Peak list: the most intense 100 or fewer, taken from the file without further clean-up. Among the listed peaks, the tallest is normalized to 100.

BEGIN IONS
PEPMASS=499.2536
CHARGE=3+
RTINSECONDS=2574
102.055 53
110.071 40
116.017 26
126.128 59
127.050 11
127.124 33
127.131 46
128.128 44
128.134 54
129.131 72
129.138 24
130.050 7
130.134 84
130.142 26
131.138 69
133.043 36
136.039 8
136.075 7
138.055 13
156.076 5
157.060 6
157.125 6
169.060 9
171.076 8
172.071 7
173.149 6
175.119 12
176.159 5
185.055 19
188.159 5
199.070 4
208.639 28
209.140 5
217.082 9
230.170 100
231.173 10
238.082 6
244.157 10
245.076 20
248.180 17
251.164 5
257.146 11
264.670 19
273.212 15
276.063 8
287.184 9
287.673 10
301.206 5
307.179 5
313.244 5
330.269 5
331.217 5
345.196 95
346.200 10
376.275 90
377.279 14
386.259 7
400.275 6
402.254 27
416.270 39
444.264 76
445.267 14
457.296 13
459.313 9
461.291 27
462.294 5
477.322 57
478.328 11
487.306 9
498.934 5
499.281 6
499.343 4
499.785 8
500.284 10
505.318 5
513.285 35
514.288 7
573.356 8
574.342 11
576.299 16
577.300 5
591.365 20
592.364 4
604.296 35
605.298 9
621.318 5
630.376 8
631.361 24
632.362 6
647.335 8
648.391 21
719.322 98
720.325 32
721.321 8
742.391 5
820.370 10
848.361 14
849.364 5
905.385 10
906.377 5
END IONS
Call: (+229.16)-DVC(+57.02)DEGNTK(+229.16) (99%)
Modified residues: a TMT 6/10/11-plex tag on the N-terminus, carbamidomethylation on C3 and a TMT 6/10/11-plex tag on K9; Precursor mass error: -0.0 ppm; Matched intensity: 74%; Cleavages seen: 8 of 8; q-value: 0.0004; Order not fixed by the main ion series: none
Matched peaks:
376.275 y1
477.322 y2
591.365 y3
648.391 y4
345.196 b1
444.264 b2
604.296 b3
719.322 b4
848.361 b5
905.385 b6
459.313 y2-H2O
573.356 y3-H2O
574.342 y3-NH3
287.184 y3-H2O^2+
287.673 y3-NH3^2+
630.376 y4-H2O
631.361 y4-NH3
416.270 a2
576.299 a3
820.370 a5
172.071 int GN
217.082 int DE-CO
245.076 int DE
276.063 int C(+57.02)D
102.055 E immonium
133.043 C(cam) immonium
230.170 tag ion
126.128 tag reporter
127.124 tag reporter
127.131 tag reporter
128.128 tag reporter
128.134 tag reporter
129.131 tag reporter
129.138 tag reporter
130.134 tag reporter
130.142 tag reporter
131.138 tag reporter
231.173 tag ion 13C
346.200 b1 13C
377.279 y1 13C
445.267 b2 13C
478.328 y2 13C
577.300 a3 13C
592.364 y3 13C
605.298 b3 13C
632.362 y4-NH3 13C
720.325 b4 13C
849.364 b5 13C

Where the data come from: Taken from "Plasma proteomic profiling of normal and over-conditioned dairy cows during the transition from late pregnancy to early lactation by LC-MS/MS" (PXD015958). The sample was taken from Bos taurus. Protease used: trypsin. The instrument used was Q Exactive Plus.